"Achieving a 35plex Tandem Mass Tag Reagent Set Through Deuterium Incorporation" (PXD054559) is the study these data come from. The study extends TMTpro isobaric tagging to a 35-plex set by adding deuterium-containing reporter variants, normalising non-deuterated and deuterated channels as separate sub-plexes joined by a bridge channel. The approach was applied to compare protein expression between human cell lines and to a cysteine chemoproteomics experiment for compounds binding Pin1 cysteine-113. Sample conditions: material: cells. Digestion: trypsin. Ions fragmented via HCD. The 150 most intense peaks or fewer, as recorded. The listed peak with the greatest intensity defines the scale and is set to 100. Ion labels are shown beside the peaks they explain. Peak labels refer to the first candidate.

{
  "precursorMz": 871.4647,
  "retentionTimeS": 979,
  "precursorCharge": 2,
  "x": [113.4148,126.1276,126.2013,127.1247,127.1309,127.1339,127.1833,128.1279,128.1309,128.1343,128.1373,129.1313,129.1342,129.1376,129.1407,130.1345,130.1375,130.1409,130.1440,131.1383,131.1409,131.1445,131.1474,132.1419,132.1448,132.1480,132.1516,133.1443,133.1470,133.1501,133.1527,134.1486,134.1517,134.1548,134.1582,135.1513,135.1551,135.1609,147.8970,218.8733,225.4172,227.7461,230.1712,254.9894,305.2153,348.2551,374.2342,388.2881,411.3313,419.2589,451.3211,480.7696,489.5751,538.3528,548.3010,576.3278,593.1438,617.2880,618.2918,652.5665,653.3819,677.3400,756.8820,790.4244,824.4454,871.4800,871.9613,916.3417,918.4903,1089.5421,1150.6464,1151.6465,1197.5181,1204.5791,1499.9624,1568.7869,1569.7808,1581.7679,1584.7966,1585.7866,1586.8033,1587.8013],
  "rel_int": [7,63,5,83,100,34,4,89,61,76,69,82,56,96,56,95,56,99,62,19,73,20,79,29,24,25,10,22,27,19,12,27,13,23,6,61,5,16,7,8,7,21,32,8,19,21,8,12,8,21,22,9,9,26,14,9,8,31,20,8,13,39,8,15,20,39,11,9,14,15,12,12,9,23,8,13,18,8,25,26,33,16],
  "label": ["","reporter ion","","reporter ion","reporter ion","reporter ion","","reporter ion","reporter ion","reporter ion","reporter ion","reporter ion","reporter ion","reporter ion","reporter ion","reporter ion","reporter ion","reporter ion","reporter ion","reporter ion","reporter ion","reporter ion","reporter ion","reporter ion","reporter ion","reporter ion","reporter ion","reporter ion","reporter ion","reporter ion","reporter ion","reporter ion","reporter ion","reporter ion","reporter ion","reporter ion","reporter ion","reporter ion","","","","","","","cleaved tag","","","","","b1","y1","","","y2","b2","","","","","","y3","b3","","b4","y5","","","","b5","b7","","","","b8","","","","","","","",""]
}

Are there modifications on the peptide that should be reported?
Yes. Modification(s): a TMTpro tag on the N-terminus and a TMTpro tag on K10.

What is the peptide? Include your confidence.
[TMTpro]-NEELQGNDSK[TMTpro] (99%)

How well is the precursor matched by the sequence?
Taking 871.4642 as the calculated m/z, the error equals +0.5 ppm.

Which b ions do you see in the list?
b1, b2, b3, b4, b5, b7 and b8.

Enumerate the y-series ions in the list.
y1, y2, y3 and y5.

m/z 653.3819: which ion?
The peak at m/z 653.3819 belongs to y3, i.e. the last 3 residues (DSK), charge 1+.